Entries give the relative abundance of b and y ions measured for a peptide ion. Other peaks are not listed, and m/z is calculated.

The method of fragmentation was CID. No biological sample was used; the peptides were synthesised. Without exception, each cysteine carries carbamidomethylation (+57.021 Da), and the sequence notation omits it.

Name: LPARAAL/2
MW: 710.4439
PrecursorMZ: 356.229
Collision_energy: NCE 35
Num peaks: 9
132.102 4 y1
211.144 7 b2
282.181 2 b3
290.682 9 b6++
299.687 100 y6++
430.277 2 y4
501.314 23 y5
580.357 9 b6
598.367 27 y6

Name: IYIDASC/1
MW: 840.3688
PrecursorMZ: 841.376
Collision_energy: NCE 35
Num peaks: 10
266.081 15 y2
277.155 14 b2
337.118 9 y3
390.239 8 b3
452.145 35 y4
505.266 31 b4
565.229 71 y5
576.303 100 b5
663.335 85 b6
728.292 6 y6

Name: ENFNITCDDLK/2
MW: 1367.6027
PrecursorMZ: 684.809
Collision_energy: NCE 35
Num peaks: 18
244.093 2 b2
260.197 3 y2
375.224 2 y3
391.161 1 b3
489.732 1 y8++
490.251 6 y4
505.204 2 b4
563.266 5 y9++
618.288 12 b5
620.287 1 y10++
650.281 19 y5
719.336 2 b6
751.329 100 y6
864.413 15 y7
978.456 14 y8
1109.420 2 b9
1125.525 7 y9
1222.505 1 b10

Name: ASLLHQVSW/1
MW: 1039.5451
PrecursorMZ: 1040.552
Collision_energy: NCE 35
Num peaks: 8
519.256 2 y4
522.303 17 b5
650.362 47 b6
656.315 18 y5
749.430 100 b7
769.399 6 y6
836.462 43 b8
882.483 4 y7

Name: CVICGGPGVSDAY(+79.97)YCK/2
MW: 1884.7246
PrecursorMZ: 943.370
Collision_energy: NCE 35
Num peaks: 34
307.143 4 y2
373.190 18 b3
470.207 21 y3
533.221 12 b4
543.204 1 y8++
571.715 6 y9++
590.242 4 b5
620.241 2 y10++
647.264 19 b6
648.752 6 y11++
677.263 6 y12++
713.236 22 y4
744.317 19 b7
757.278 30 y13++
784.274 20 y5
801.338 17 b8
813.820 62 y14++
863.354 14 y15++
899.300 45 y6
900.407 71 b9
986.333 100 y7
987.439 30 b10
1085.401 14 y8
1102.466 8 b11
1142.422 13 y9
1173.503 16 b12
1239.475 55 y10
1296.497 31 y11
1353.518 61 y12
1416.532 26 b13
1513.549 39 y13
1579.596 10 b14
1626.633 15 y14
1739.626 10 b15

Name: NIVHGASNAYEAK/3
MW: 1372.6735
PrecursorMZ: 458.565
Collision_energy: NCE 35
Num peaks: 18
218.150 3 y2
228.134 11 b2
296.664 1 b6++
347.193 2 y3
348.172 2 y6++
391.688 3 y7++
397.201 3 b8++
432.720 10 b9++
510.256 13 y4
524.246 2 y10++
573.781 100 y11++
578.773 4 b11++
581.293 6 y5
592.320 2 b6
630.323 5 y12++
679.352 2 b7
695.336 1 y6
782.368 1 y7

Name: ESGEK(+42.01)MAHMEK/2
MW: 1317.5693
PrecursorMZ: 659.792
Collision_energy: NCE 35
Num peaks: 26
217.082 2 b2
274.103 3 b3
276.155 17 y2
373.670 1 y6++
388.168 38 b7++
403.146 4 b4
407.196 54 y3
458.723 27 y7++
522.218 1 b9++
523.244 5 y8++
544.255 79 y4
551.755 100 y9++
573.251 7 b5
586.739 13 b10++
595.271 36 y10++
615.292 81 y5
704.292 8 b6
746.332 83 y6
775.329 14 b7
912.388 35 b8
916.438 52 y7
1043.428 25 b9
1045.480 5 y8
1102.502 13 y9
1172.471 42 b10
1189.534 1 y10

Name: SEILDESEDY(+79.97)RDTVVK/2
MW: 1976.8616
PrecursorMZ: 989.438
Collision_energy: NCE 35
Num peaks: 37
330.166 12 b3
345.250 6 y3
443.250 15 b4
446.297 48 y4
538.245 5 y8++
558.277 19 b5
561.324 11 y5
646.282 16 y10++
687.320 16 b6
709.280 12 b11++
710.803 16 y11++
717.425 11 y6
766.793 16 b12++
768.317 62 y12++
774.352 10 b7
817.317 41 b13++
824.859 25 y13++
866.851 13 b14++
881.401 100 y14++
903.394 9 b8
916.385 19 b15++
945.922 18 y15++
960.455 67 y7
1018.421 18 b9
1075.482 24 y8
1204.525 9 y9
1261.451 4 b10
1291.557 39 y10
1417.552 6 b11
1420.599 18 y11
1532.579 63 b12
1535.626 15 y12
1633.626 3 b13
1648.710 2 y13
1732.695 32 b14
1761.794 2 y14
1831.763 36 b15

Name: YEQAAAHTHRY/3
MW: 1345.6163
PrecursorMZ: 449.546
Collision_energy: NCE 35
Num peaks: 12
293.113 27 b2
357.178 2 y5++
386.175 1 b7++
392.696 3 y6++
421.172 4 b3
428.215 6 y7++
463.733 18 y8++
475.241 2 y3
527.763 100 y9++
576.289 3 y4
583.279 11 b10++
592.284 17 y10++

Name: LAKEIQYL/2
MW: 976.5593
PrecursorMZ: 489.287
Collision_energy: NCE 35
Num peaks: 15
185.128 12 b2
278.179 5 b5++
295.165 81 y2
313.223 5 b3
342.208 5 b6++
423.224 74 y3
432.745 7 y7++
442.266 5 b4
536.308 2 y4
555.350 33 b5
665.350 10 y5
683.409 100 b6
793.445 36 y6
846.472 48 b7
864.483 10 y7

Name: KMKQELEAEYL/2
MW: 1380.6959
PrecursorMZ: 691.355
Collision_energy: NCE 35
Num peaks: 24
260.143 2 b2
295.165 33 y2
388.238 5 b3
424.208 2 y3
444.236 3 b7++
479.755 10 b8++
495.245 4 y4
516.296 6 b4
544.276 16 b9++
561.787 21 y9++
624.288 3 y5
625.808 100 b10++
627.308 19 y10++
645.339 12 b5
737.372 3 y6
758.423 18 b6
866.414 2 y7
887.466 30 b7
958.503 16 b8
994.473 2 y8
1087.545 56 b9
1122.568 8 y9
1250.609 2 b10
1253.608 8 y10

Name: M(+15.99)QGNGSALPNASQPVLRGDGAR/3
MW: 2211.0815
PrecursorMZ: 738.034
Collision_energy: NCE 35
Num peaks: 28
276.101 5 b2
303.178 4 y3
333.123 2 b3
372.709 1 y7++
447.166 4 b4
470.770 5 y9++
504.187 2 b5
534.799 2 y10++
578.315 4 y11++
591.219 2 b6
613.834 3 y12++
631.327 2 y6
662.256 3 b7
670.855 3 y13++
719.381 100 y14++
775.340 3 b8
775.924 24 y15++
811.442 23 y16++
843.480 1 y8
854.958 16 y17++
869.439 1 b17++
883.469 35 y18++
940.532 17 y9
955.463 6 b19++
969.001 53 y20++
986.436 4 b10
1019.492 2 b21++
1033.030 2 y21++

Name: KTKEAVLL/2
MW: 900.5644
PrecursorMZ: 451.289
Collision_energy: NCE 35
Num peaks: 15
132.102 4 y1
230.150 4 b2
245.186 29 y2
329.200 4 b6++
336.718 5 y6++
344.254 1 y3
358.245 3 b3
385.742 100 b7++
387.242 1 y7++
487.287 3 b4
558.325 10 b5
657.393 44 b6
672.429 9 y6
770.477 26 b7
773.477 30 y7

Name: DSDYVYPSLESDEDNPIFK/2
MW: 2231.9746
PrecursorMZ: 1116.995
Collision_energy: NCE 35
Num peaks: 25
481.157 7 b4
504.318 4 y4
580.225 17 b5
618.361 3 y5
697.328 2 y12++
733.388 2 y6
743.288 26 b6
745.854 5 y13++
827.386 21 y14++
840.341 1 b7
862.430 2 y7
876.920 2 y15++
927.373 1 b8
958.452 3 y16++
977.457 4 y8
1040.457 6 b9
1064.490 12 y9
1169.500 4 b10
1193.532 13 y10
1306.616 3 y11
1393.648 4 y12
1490.701 100 y13
1653.764 29 y14
1729.671 3 b15
1752.833 3 y15